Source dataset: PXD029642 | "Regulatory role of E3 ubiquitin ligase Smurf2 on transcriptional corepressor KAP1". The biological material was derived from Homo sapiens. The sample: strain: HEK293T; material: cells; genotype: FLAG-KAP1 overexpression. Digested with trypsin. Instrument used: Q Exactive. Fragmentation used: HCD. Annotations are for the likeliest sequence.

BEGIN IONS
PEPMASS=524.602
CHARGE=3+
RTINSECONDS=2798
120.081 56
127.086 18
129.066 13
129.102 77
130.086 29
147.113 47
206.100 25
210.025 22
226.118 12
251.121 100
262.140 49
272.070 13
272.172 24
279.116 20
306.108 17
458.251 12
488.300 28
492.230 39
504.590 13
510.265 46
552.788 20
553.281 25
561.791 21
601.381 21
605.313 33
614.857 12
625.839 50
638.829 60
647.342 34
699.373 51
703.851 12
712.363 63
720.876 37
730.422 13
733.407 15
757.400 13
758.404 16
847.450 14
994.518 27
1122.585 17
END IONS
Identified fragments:
147.113: y_1 +K
262.140: y_2 +D
492.230: y_4 +TE
605.313: y_5 +L
733.407: y_6 +K
847.450: y_7 +N
994.518: y_8 +F
1122.585: y_9 +Q
561.791: y_9++
647.342: y_10++ +K(carb)
720.876: y_11++ +F
279.116: b_2 +MF
129.102: y_1-H2O
130.086: y_1-NH3
552.788: y_9-H2O++
553.281: y_9-NH3++
638.829: y_10-NH3++
712.363: y_11-NH3++
251.121: a_2
120.081: imm F
Proposed peptide: MFK(carb)QFNKLTEDK
Assignment confidence: 0.80
Other possibilities: (carb)-MFKQFNKLTEDK (0.05)
The doubt is over which residue is modified.
Neutral mass: 1570.784 Da